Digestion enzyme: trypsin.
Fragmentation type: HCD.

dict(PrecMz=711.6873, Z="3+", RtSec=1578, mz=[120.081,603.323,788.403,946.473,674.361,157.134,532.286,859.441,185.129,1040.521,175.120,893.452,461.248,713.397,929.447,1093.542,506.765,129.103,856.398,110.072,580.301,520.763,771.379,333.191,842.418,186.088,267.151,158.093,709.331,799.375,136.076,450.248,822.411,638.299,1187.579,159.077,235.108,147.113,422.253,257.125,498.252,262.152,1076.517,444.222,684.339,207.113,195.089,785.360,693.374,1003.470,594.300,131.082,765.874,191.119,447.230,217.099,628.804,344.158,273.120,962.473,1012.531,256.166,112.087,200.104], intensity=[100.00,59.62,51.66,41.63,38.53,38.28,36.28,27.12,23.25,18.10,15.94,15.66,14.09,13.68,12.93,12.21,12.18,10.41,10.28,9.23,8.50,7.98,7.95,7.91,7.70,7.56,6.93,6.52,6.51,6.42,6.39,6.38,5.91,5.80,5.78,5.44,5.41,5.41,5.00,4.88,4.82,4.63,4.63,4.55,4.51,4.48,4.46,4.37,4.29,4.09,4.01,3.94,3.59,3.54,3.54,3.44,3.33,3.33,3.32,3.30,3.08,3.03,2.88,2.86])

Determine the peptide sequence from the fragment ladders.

The precursor's neutral mass is 2132.040 Da, given m/z 711.6873 and charge 3+.

The y ions, taken from the C-terminus, build up from water plus a proton (19.018):
y1 175.120: +156.102 = R
y2 262.152: +87.032 = S
y3 333.191: +71.039 = A
y4 461.248: +128.057 = Q
y5 532.286: +71.038 = A
y6 603.323: +71.037 = A
y7 674.361: +71.038 = A
y8 788.403: +114.042 = N
y9 859.441: +71.038 = A
y10 946.473: +87.032 = S
y11 1093.542: +147.069 = F
Interval from the last y ion to the full peptide (MH+): 1039.51 = a gap, not read here

b series, read from the N-terminus, starting from a proton (1.007):
b2 185.129: +184.122 = possibly A + L/I (order not shown)
b3 256.166: +71.037 = A
b5 450.248: +194.082 = possibly G + H (order not shown)
b7 693.374: +243.126 = possibly D + K, or R + S (order not shown)
b8 822.411: +129.037 = E
b9 893.452: +71.041 = A
b10 1040.521: +147.069 = F
b11 1187.579: +147.058 = F

Putting the steps together: <184.122>A<194.082><243.126>EAFFSANAAAQASR. This is not a full sequence.

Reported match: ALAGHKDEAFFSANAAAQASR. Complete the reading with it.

184.122 Da is AL, whose residues add up to 184.121.
194.082 Da is GH, whose residues add up to 194.080.
243.126 Da is KD, whose residues add up to 243.122.
Total: 2132.040 Da calculated, 2132.040 Da from the precursor.

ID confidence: confident, 99%
Fragment ions: {"immonium F": 120.081, "y6": 603.323, "y8": 788.403, "y10": 946.473, "y7": 674.361, "a2": 157.134, "y5": 532.286, "y9": 859.441, "b2": 185.129, "b10": 1040.521, "y1": 175.120, "b9": 893.452, "y4": 461.248, "y10-NH3": 929.447, "y11": 1093.542, "immonium H": 110.072, "b10^2": 520.763, "y8-NH3": 771.379, "y3": 333.191, "y16^2": 842.418, "AN internal": 186.088, "y1-NH3": 158.093, "b5": 450.248, "b8": 822.411, "b11": 1187.579, "SA internal": 159.077, "FS internal": 235.108, "a5": 422.253, "ANA internal": 257.125, "y2": 262.152, "y11-NH3": 1076.517, "y4-NH3": 444.222, "FS-CO internal": 207.113, "GH internal": 195.089, "b7": 693.374, "b11^2": 594.300, "SA-CO internal": 131.082, "b15^2": 765.874, "b9^2": 447.230, "FS-H2O internal": 217.099, "b12-H2O^2": 628.804, "SANA internal": 344.158, "SAN internal": 273.120, "a10": 1012.531, "b3": 256.166, "immonium R-NH3": 112.087, "AQ internal": 200.104}